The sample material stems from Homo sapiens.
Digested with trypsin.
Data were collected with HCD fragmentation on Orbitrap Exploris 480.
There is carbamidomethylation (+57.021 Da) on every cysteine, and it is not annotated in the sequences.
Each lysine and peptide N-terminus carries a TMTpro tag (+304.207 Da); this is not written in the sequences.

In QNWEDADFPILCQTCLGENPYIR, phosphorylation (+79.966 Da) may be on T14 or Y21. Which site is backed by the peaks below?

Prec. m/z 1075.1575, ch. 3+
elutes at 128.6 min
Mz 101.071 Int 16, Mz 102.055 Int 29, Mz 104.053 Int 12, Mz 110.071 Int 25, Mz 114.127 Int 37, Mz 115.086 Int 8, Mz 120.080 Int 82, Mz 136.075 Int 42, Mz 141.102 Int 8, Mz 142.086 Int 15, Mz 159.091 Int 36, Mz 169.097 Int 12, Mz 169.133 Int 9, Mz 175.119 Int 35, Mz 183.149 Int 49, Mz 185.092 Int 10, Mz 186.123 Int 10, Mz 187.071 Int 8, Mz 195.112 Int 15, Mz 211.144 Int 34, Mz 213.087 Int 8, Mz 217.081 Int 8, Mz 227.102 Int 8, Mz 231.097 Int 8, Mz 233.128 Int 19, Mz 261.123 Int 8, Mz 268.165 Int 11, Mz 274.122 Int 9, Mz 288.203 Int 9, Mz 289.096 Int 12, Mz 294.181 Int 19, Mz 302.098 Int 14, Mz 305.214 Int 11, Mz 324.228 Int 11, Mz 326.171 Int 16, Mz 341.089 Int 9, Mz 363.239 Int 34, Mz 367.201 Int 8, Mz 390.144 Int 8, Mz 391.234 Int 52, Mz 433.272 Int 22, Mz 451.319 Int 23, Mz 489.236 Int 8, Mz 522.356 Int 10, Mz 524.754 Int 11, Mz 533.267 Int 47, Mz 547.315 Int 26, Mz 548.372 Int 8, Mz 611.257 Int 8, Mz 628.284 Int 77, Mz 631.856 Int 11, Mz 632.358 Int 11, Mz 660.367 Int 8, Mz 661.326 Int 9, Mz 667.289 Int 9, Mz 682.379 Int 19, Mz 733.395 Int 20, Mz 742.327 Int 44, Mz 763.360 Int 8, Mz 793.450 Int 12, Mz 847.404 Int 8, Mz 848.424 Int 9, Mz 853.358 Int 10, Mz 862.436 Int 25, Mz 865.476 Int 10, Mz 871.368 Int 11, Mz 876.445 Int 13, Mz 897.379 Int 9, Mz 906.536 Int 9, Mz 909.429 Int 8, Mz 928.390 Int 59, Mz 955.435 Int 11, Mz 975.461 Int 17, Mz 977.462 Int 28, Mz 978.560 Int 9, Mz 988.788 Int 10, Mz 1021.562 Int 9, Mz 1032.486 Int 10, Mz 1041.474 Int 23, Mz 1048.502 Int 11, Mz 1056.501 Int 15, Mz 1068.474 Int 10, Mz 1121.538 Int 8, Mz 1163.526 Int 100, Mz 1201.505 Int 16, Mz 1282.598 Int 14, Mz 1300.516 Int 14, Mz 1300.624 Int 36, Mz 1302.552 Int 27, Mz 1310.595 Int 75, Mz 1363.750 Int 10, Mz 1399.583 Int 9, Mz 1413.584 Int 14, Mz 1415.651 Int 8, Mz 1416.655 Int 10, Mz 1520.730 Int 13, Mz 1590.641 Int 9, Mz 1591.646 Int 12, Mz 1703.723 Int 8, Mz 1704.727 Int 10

Y21 is the modified position, so the peptide reads QNWEDADFPILCQTCLGENPY(+79.97)IR. Judged by y4 at 628.284, y5 at 742.327 and y7 at 928.390, the fit is to Y21 and not to T14.

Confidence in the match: very strong
Matched peaks: [(175.119, "y1"), (288.203, "y2"), (628.284, "y4"), (742.327, "y5"), (871.368, "y6"), (928.390, "y7"), (1041.474, "y8"), (1201.505, "y9"), (1302.552, "y10"), (1590.641, "y12"), (1703.723, "y13"), (433.272, "b1"), (547.315, "b2"), (733.395, "b3"), (862.436, "b4"), (977.462, "b5"), (1048.502, "b6"), (1163.526, "b7"), (1310.595, "b8"), (1520.730, "b10"), (611.257, "y4-NH3"), (853.358, "y6-H2O"), (1413.584, "y11-NH3"), (1282.598, "a8"), (183.149, "internal-PI-CO"), (187.071, "internal-DA"), (211.144, "internal-PI"), (274.122, "internal-LC"), (289.096, "internal-CQ"), (302.098, "internal-DAD"), (324.228, "internal-PIL"), (341.089, "internal-PY(+79.97)"), (390.144, "internal-CQT"), (101.071, "imm Q"), (102.055, "imm E"), (120.080, "imm F"), (136.075, "imm Y"), (159.091, "imm W"), (305.214, "whole tag"), (1591.646, "y12 isotope"), (1704.727, "y13 isotope")]